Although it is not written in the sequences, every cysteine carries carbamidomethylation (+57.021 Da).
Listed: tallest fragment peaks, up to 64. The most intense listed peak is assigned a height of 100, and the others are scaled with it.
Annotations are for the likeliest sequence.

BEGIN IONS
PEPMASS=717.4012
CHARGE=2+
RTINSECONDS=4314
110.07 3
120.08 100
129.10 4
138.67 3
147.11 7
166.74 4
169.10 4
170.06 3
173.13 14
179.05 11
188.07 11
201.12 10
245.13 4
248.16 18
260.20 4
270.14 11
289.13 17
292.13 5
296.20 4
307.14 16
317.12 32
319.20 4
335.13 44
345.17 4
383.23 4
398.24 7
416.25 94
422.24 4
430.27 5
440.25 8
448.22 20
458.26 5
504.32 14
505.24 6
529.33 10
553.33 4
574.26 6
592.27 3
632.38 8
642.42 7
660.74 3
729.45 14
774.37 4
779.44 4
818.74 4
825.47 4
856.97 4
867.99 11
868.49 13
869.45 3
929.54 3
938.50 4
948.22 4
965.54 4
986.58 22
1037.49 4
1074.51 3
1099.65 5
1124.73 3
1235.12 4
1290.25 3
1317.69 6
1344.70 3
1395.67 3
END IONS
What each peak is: 147.11 -> y1, 248.16 -> y2, 319.20 -> y3, 416.25 -> y4, 529.33 -> y5, 642.42 -> y6, 729.45 -> y7, 986.58 -> y10, 188.07 -> b2, 335.13 -> b3, 448.22 -> b4, 505.24 -> b5, 592.27 -> b6, 129.10 -> y1-18, 398.24 -> y4-18, 170.06 -> b2-18, 317.12 -> b3-18, 574.26 -> b6-18, 774.37 -> b8-18, 307.14 -> a3, 169.10 -> internal PA, 173.13 -> internal SL-28, 201.12 -> internal SL, 270.14 -> internal PAT, 383.23 -> internal LPAT, 120.08 -> imm F
Proposed sequence: (+43.01)-GSFLGSLSLLPATK 0.99
Modifications: carbamylation on the N-terminus
Molecular formula: C65H108N16O20
Theoretical neutral mass: 1432.7926 Da
Error: -3.3 ppm
Share of listed intensity explained: 70%
Protein's organism: Homo sapiens
Precursor neutral mass: 1432.788 Da
Residues the ladder does not order: G1-S2

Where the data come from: Sample source (organism): Homo sapiens. Recorded for this sample: clinical group: histologically normal; time: adult; material: liver; extract: basic reversed-phase peptide fractionation; method: basic reversed-phase fractionation, LTQ Orbitrap Velos; fraction: 16. Method used for fragmentation: HCD.